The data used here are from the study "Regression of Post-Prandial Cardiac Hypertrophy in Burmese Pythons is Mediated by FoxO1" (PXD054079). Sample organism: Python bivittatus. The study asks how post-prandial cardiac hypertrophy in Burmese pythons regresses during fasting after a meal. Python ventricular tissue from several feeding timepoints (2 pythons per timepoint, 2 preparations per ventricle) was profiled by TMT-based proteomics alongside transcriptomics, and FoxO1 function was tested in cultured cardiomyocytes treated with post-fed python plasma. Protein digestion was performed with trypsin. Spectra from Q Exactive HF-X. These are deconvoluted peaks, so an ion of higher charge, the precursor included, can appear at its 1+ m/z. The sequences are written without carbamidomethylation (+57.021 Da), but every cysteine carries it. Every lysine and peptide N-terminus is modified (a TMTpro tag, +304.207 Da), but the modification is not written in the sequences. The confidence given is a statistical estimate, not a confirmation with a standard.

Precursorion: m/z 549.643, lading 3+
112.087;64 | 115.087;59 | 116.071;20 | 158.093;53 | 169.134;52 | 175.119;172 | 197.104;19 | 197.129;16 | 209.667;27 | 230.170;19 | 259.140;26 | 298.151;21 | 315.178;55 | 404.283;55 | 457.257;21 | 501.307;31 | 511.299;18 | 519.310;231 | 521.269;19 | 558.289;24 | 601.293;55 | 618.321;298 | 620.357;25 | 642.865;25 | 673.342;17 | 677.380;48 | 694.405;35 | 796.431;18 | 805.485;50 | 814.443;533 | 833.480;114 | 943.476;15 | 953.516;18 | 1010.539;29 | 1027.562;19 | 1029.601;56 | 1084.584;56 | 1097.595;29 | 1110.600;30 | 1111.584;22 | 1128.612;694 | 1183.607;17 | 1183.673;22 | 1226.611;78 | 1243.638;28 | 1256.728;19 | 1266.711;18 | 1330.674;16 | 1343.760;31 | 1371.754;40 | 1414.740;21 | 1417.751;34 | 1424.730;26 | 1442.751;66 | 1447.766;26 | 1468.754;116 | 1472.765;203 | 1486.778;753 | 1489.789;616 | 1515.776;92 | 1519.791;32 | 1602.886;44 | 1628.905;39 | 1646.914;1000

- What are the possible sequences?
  {"VDTGRPVPGTSTR": "99%"}

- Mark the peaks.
  112.087 R-NH3 immonium; 158.093 y(1)-NH3; 169.134 int PV-CO; 175.119 y(1); 197.129 int PV; 259.140 y(2)-NH3; 315.178 int TGR; 404.283 b(1); 457.257 b(6)-NH3²⁺; 519.310 b(2); 521.269 y(5); 601.293 y(6)-NH3; 618.321 y(6); 620.357 b(3); 642.865 b(10)²⁺; 677.380 b(4); 796.431 y(8)-H2O; 805.485 a(5); 814.443 y(8); 833.480 b(5); 953.516 y(9)-NH3; 1010.539 y(10)-NH3; 1027.562 y(10); 1029.601 b(7); 1110.600 y(11)-H2O; 1111.584 y(11)-NH3; 1128.612 y(11); 1183.673 b(9); 1226.611 y(12)-NH3; 1243.638 y(12); 1266.711 b(10)-H2O; 1343.760 a(11); 1371.754 b(11); 1646.914 parent